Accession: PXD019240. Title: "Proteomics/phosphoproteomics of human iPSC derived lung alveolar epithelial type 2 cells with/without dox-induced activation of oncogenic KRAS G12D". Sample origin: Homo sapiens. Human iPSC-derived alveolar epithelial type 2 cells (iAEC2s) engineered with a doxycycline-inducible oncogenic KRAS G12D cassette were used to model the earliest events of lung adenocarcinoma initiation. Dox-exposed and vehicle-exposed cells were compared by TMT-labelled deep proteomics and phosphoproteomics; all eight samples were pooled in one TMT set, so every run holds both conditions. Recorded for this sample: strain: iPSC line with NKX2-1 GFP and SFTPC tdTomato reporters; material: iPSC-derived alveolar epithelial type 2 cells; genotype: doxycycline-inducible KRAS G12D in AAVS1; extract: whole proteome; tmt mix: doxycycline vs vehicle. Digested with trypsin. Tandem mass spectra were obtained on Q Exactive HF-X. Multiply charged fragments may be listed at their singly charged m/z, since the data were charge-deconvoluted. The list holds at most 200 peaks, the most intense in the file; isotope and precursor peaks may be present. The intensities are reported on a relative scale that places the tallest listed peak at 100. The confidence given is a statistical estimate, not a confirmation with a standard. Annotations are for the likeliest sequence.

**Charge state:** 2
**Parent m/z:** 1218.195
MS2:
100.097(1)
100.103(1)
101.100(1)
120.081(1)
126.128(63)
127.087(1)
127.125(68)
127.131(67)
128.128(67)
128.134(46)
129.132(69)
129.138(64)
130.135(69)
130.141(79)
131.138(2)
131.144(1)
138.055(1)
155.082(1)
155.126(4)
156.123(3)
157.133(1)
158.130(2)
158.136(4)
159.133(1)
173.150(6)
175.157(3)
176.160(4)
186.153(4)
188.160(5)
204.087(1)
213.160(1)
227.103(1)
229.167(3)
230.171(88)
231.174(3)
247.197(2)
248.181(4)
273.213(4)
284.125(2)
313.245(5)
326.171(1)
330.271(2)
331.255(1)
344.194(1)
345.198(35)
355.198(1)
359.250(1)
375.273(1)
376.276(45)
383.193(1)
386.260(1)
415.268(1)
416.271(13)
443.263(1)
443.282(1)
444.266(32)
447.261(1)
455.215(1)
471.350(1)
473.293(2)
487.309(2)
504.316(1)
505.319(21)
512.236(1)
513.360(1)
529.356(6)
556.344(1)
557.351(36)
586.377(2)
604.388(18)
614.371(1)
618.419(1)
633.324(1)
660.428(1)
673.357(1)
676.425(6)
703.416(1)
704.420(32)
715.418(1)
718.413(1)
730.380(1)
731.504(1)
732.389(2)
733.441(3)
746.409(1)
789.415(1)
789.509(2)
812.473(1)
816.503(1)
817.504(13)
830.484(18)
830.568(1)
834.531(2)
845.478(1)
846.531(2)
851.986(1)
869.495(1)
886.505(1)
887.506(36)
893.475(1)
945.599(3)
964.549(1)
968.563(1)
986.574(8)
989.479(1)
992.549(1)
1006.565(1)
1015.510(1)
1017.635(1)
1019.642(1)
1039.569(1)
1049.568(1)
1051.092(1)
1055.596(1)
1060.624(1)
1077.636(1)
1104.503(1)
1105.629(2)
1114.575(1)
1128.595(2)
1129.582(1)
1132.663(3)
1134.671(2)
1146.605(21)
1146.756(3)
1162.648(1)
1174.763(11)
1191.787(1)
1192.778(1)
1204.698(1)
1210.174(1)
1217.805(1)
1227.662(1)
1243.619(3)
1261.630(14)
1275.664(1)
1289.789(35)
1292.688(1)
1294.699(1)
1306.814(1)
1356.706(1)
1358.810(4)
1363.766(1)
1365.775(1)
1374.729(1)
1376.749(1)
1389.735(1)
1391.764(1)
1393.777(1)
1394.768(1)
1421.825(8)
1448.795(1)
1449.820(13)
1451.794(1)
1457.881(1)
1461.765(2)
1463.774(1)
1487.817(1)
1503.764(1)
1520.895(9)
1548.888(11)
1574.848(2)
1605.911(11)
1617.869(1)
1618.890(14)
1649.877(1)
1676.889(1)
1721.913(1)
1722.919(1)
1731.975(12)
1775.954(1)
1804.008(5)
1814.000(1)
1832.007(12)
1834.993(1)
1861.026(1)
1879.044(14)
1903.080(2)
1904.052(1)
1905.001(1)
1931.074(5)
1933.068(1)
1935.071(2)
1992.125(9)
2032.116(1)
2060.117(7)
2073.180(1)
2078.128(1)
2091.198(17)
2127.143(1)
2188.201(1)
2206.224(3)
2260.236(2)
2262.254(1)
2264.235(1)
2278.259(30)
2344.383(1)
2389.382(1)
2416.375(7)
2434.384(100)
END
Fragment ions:
- y1, 376.28
- y2, 505.32
- y3, 604.39
- y5, 830.48
- y6, 887.51
- y7, 986.57
- y8, 1146.61
- y9, 1261.63
- y10, 1618.89
- y11, 1731.98
- y12, 1879.04
- y13, 1992.13
- y14, 2091.20
- b1, 345.20
- b2, 444.27
- b3, 557.35
- b4, 704.42
- b5, 817.50
- b6, 1174.76
- b7, 1289.79
- b8, 1449.82
- b9, 1548.89
- b10, 1605.91
- b11(2+), 851.99
- b12, 1832.01
- b13, 1931.07
- b14, 2060.12
- y1-NH3, 359.25
- y2-H2O, 487.31
- y3-H2O, 586.38
- y4-H2O, 715.42
- y5-H2O, 812.47
- y6-H2O, 869.50
- y7-H2O, 968.56
- y8-H2O, 1128.60
- y8-NH3, 1129.58
- y9-H2O, 1243.62
- y12-H2O, 1861.03
- y14-H2O, 2073.18
- b12-H2O, 1814.00
- a2, 416.27
- a3, 529.36
- a4, 676.43
- a5, 789.51
- a8, 1421.83
- a9, 1520.90
- a12, 1804.01
- a13, 1903.08
- a14, 2032.12
- int GP-CO, 127.09
- int GP, 155.08
- int VL, 213.16
- int PE, 227.10
- int GPE, 284.13
- int PEV, 326.17
- int VGPE, 383.19
- int PEVE, 455.22
- int LK[TMT6plex], 471.35
- int K[TMT6plex]D, 473.29
- int FLK[TMT6plex], 618.42
- int K[TMT6plex]DC[Carbamidomethyl], 633.32
- int LFLK[TMT6plex], 731.50
- int K[TMT6plex]DC[Carbamidomethyl]V, 732.39
- int FLK[TMT6plex]D, 733.44
- int LK[TMT6plex]DC[Carbamidomethyl], 746.41
- F immonium, 120.08
- intact tag, 230.17
- reporter, 126.13
- reporter, 127.13
- reporter, 127.13
- reporter, 128.13
- reporter, 128.13
- reporter, 129.13
- reporter, 129.14
- reporter, 130.14
- reporter, 130.14
- reporter, 131.14
- reporter, 131.14
- intact tag+i, 231.17
Peptide matches:
  [TMT6plex]-DVLFLK[TMT6plex]DC[Carbamidomethyl]VGPEVEK[TMT6plex], secure, 99%
PTMs: a TMT 6/10/11-plex tag on the N-terminus, a TMT 6/10/11-plex tag on K6, carbamidomethylation on C8 and a TMT 6/10/11-plex tag on K15
Molecular formula: C102[13C]12H186N21[15N]3O31S
Calculated monoisotopic mass: 2434.3750 Da
Bonds covered: 14 of 14
Species: Homo sapiens
Neutral mass: 2434.375 Da